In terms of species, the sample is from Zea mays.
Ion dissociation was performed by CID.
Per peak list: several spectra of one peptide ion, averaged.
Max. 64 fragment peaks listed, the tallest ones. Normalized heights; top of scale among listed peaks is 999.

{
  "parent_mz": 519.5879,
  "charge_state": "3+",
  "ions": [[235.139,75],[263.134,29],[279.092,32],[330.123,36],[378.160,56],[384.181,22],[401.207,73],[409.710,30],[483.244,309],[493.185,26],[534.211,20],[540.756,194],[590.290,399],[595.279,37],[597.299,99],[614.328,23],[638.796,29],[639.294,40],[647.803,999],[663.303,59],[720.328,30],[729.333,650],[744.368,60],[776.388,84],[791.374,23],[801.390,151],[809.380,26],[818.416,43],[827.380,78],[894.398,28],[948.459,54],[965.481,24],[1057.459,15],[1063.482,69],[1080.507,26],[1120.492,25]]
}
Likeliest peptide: VYDVDFGFGRPER (firm)
Modifications: none | Matched intensity: 90% | Order not fixed by the main ion series: G7-F8, G9-R10, P11-R13
Assigned peaks:
235.139	a2
263.134	b2
279.092	internal YD
330.123	internal DVD
378.160	b3
384.181	y3-NH3
401.207	y3
409.710	y7 2+
483.244	y8 2+
493.185	internal YDVD
540.756	y9 2+
590.290	y10 2+
597.299	y5-NH3
614.328	y5
638.796	y11-H2O 2+
639.294	y11-NH3 2+
647.803	y11 2+
720.328	y12-H2O 2+
729.333	y12 2+
744.368	y6-NH3
801.390	y7-NH3
818.416	y7
948.459	y8-NH3
965.481	y8
1063.482	y9-NH3
1080.507	y9